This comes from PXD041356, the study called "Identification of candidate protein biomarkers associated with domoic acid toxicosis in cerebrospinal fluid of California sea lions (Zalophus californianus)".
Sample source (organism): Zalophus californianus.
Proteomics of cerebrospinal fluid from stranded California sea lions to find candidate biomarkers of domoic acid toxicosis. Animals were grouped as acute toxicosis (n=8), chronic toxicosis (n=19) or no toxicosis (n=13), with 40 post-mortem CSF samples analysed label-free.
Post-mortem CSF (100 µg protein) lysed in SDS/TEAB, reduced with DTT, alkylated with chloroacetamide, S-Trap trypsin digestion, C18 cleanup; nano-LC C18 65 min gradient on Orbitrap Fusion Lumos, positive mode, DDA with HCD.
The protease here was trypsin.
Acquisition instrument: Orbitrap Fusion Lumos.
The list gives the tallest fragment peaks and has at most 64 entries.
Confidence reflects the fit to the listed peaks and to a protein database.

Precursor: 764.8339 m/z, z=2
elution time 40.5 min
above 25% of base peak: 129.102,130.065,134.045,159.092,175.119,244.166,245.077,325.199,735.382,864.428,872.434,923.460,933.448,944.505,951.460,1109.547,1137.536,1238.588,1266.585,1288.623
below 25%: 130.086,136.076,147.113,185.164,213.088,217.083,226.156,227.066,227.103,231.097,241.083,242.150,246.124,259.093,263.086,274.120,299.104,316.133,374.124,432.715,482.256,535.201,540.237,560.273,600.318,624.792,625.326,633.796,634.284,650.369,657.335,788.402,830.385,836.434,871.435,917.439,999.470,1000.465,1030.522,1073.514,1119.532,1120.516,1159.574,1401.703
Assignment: APRPPSEESWEED - confident
Modifications: none | Molecular formula: C65H93N17O26 | Calculated monoisotopic mass: 1527.6478 Da | Precursor mass error: +3.6 ppm | Bond coverage: 7 of 12 | Source protein: Secretogranin-1 (CHGB, A0A6J2FIW5) | Protein positions: 365-377 | Organism: Zalophus californianus | Observed mass: 1527.653 Da | Peptide ends: one end was not made by the enzyme
Peaks accounted for: 134.045 y1, 159.092 W immonium, 217.083 internal SE, 231.097 internal EE-CO, 241.083 internal EE-H2O, 245.077 y2-H2O, 246.124 internal SW-CO, 259.093 internal EE, 263.086 y2, 274.120 internal SW, 316.133 internal WE, 325.199 b3, 374.124 y3-H2O, 432.715 b8++, 560.273 b10-H2O++, 624.792 b11-H2O++, 633.796 b11++, 735.382 b7, 836.434 a8, 864.428 b8, 923.460 a9, 933.448 b9-H2O, 951.460 b9, 1109.547 a10, 1119.532 b10-H2O, 1120.516 b10-NH3, 1137.536 b10, 1238.588 a11, 1266.585 b11